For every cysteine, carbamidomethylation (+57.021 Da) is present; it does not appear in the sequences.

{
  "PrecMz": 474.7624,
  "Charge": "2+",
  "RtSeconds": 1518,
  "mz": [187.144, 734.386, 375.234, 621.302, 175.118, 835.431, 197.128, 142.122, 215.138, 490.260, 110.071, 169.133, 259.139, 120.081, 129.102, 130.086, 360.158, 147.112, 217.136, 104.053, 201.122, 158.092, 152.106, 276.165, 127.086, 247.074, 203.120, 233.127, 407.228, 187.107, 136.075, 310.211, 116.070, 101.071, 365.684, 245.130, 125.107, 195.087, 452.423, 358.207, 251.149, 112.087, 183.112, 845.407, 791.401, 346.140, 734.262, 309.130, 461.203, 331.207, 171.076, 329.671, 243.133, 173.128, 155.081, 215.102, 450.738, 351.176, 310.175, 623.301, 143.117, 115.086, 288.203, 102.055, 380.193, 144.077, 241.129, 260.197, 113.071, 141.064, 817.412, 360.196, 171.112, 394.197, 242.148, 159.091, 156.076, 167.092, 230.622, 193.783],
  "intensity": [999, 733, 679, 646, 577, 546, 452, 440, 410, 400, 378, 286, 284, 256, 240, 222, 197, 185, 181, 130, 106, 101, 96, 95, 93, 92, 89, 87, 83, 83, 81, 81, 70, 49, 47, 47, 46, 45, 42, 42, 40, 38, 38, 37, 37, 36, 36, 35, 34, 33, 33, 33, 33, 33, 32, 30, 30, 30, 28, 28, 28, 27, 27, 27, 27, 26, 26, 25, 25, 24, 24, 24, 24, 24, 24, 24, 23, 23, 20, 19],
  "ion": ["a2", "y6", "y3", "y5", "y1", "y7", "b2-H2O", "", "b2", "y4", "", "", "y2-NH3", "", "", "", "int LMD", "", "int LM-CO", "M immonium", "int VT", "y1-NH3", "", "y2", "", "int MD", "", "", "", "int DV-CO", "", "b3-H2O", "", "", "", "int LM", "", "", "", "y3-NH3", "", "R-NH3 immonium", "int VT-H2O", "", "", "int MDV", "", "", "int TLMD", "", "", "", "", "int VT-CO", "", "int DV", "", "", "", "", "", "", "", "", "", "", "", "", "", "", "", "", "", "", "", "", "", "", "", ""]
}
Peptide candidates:
* ITLMDVTR, probability 99%
Elemental formula: C40H73N11O13S; Theoretical neutral mass: 947.5110 Da; Precursor error: -0.8 ppm; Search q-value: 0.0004; Protein match: Titin (TTN, Q8WZ42); Location: 22982-22989; Protein's organism: Homo sapiens; Stretches of unproven order: none

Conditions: Organism of origin: Homo sapiens. Proteins were proteolysed with trypsin. Tandem mass spectra were obtained on Q Exactive.